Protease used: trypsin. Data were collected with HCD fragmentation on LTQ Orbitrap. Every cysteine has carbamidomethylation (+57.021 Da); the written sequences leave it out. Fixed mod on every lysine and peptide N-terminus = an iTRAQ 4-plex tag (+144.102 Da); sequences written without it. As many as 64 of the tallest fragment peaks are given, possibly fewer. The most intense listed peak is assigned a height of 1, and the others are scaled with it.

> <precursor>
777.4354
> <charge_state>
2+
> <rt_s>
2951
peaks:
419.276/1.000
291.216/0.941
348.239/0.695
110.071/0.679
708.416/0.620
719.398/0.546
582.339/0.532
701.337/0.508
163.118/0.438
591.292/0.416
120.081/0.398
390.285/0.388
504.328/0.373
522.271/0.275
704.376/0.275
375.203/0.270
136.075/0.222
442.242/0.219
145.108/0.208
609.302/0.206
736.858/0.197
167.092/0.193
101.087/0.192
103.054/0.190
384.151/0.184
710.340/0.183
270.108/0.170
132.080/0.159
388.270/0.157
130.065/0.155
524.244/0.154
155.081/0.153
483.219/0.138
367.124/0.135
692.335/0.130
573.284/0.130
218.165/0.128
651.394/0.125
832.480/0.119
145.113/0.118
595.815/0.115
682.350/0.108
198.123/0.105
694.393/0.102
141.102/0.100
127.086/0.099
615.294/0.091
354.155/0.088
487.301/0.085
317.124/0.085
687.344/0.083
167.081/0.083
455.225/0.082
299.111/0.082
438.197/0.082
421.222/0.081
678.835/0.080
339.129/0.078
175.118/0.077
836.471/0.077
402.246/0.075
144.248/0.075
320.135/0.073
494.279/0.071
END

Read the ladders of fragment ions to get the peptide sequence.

Neutral mass 1552.856 Da (precursor m/z 777.4354, 2+).

From a start of water plus a proton (19.018), the y ions read from the C-terminal end:
y1 291.216: +272.198 = K(+144.10)
y2 348.239: +57.023 = G
y3 419.276: +71.037 = A
y4 582.339: +163.063 = Y
y5 719.398: +137.059 = H
y6 832.480: +113.082 = L/I
Gap from the last y ion to MH+: 721.38 = a gap, left open

Series: b; read from: N-terminus; start: a proton (1.007):
b2 375.203: +374.196 = a gap that could be E + T, or M + V, after taking off the terminal +144.10
b3 522.271: +147.068 = F
b4 609.302: +87.031 = S

The complement of y 832.480 lies 113.09 from b 609.302: L/I

Sequence with mass gaps: (374.196 Da)FSLLHYAGK. L stands for leucine or isoleucine, which have the same mass.

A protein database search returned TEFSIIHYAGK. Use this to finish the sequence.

374.196: [+144.1021]-TE, 374.192 by calculation
The whole peptide comes to 1552.849 Da, against 1552.856 measured.

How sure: very strong
Labelled peaks:
mz,ion
291.216,y1
348.239,y2
419.276,y3
582.339,y4
719.398,y5
832.480,y6
375.203,b2
522.271,b3
609.302,b4
402.246,y3-NH3
591.292,b4-H2O
704.376,b5-H2O
218.165,a1
494.279,a3
110.071,immonium H
120.081,immonium F
136.075,immonium Y